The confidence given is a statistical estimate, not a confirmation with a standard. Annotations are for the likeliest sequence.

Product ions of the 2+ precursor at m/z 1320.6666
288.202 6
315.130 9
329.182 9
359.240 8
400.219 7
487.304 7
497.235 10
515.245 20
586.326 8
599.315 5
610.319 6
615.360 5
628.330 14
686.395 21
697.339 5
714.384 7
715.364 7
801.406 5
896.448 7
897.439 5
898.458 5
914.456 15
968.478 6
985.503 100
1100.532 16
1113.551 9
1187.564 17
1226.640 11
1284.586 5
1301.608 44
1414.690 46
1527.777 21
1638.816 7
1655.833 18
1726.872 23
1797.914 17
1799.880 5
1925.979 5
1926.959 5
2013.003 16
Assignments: 288.202 y2+, 315.130 int QAD, 329.182 b3+, 359.240 y3+, 400.219 b4+, 487.304 y4+, 497.235 b5-H2O+, 515.245 b5+, 610.319 b6-H2O+, 615.360 y5+, 628.330 b6+, 686.395 y6+, 715.364 b7+, 896.448 b9-H2O+, 897.439 b9-NH3+, 914.456 b9+, 968.478 b10-NH3+, 985.503 b10+, 1100.532 y10+, 1113.551 b11+, 1187.564 y11+, 1226.640 b12+, 1284.586 y12-NH3+, 1301.608 y12+, 1414.690 y13+, 1527.777 y14+, 1655.833 b16+, 1726.872 y16+, 1797.914 y17+, 1925.979 y18+, 2013.003 y19+
Peptide call: SLQADISQAAQIINSDPSDAQQALR [0.99]
Share of listed intensity explained: 91%
Bond coverage: 19 of 24
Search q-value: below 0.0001
Protein match: Lamina-associated polypeptide 2, isoforms alpha/zeta (Tmpo, Q61033)
Measured neutral mass: 2639.319 Da
Order taken from the database: S1-Q3, P17-D19, L24-R25

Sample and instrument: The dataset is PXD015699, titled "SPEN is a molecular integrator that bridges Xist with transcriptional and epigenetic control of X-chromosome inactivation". Species sampled: Mus musculus. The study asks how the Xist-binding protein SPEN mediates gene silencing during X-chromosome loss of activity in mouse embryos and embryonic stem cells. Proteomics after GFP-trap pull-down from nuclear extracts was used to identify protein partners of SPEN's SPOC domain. The sample: material: nuclear extract; extract: GFP-trap immunoprecipitate. Proteins were digested with trypsin. Acquisition details: instrument Q Exactive HF-X, fragmentation HCD.